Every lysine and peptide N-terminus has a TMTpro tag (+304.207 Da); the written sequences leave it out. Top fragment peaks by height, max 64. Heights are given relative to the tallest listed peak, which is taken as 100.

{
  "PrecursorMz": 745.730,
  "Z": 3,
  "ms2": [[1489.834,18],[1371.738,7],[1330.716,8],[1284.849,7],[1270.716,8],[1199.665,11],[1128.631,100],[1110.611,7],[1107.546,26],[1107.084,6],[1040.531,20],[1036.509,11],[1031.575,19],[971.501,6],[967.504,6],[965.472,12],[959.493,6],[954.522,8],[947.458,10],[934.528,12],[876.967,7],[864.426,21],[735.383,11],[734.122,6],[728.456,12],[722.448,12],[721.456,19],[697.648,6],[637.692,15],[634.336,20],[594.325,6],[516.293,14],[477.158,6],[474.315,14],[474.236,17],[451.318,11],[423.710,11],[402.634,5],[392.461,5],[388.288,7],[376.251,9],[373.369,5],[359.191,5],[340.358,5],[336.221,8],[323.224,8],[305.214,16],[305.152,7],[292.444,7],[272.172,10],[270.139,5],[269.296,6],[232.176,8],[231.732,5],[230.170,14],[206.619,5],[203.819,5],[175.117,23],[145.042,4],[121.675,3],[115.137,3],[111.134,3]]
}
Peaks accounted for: {"175.117": "y1 +R", "722.448": "y3 +KD", "934.528": "y5 +PD", "1031.575": "y6 +P", "516.293": "y6++", "1128.631": "y7 +P", "1199.665": "y8 +A", "1270.716": "y9 +A", "376.251": "b1 +A", "634.336": "b3 +EE", "735.383": "b4 +T", "864.426": "b5 +E", "965.472": "b6 +T", "1036.509": "b7 +A", "1107.546": "b8 +A", "1110.611": "y7-H2O", "947.458": "b6-H2O", "954.522": "int(PPPDKD)", "305.214": "intact tag"}
Putative IDs:
1. AEETETAAPPPDKDR (99%)
Molecular formula: C83[13C]14H157N21[15N]4O34; Share of listed intensity explained: 50%; Cleavages seen: 11 of 14; Source protein: Serine/threonine-protein phosphatase 4 regulatory subunit 2 (Ppp4r2, Q0VGB7); Residues: 273-287; Organism: Mus musculus; Residues whose order the peaks leave open: P11-D12, K13-D14

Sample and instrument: Sample from Mus musculus. Experimental condition: strain: C57BL/6J; genotype: wild type; mixed in run: ages 6, 15, 24 and 30 months. Proteins were cut into peptides with trypsin. The instrument in this experiment was Orbitrap Fusion Lumos.